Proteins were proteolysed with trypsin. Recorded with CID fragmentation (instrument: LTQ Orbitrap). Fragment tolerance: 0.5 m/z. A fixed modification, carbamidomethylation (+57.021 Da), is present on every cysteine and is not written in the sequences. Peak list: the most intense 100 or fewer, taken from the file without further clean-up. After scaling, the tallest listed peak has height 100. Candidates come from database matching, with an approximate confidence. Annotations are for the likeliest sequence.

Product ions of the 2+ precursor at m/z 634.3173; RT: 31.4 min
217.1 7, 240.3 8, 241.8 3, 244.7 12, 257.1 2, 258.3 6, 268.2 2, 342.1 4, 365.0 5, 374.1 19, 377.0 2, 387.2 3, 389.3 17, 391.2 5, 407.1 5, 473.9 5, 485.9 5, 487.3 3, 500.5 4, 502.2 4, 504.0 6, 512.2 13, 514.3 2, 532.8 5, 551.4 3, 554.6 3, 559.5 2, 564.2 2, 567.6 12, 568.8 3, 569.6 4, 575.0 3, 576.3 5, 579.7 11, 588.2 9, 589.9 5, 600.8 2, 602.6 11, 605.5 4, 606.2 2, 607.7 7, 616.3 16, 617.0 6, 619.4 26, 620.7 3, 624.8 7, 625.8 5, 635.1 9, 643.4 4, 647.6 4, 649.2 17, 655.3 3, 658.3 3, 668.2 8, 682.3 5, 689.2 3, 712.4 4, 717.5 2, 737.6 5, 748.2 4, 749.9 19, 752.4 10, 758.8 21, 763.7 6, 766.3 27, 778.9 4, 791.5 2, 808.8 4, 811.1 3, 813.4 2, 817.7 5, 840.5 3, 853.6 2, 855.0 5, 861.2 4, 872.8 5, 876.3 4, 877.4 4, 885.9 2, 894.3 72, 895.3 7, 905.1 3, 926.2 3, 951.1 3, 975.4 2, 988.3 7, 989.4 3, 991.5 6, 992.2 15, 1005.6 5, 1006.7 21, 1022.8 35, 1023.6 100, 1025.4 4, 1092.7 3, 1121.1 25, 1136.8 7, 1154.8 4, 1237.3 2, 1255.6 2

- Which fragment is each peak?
  217.1: a2, 374.1: b3, 389.3: y3, 502.2: b4, 512.2: y8++, 619.4: y5, 649.2: b5, 766.3: y6, 861.2: b7-H2O, 894.3: y7, 895.3: y7 isotope, 975.4: b8-NH3, 992.2: b8, 1023.6: y8

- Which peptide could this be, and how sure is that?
  1. MIEQFTELEK - 99%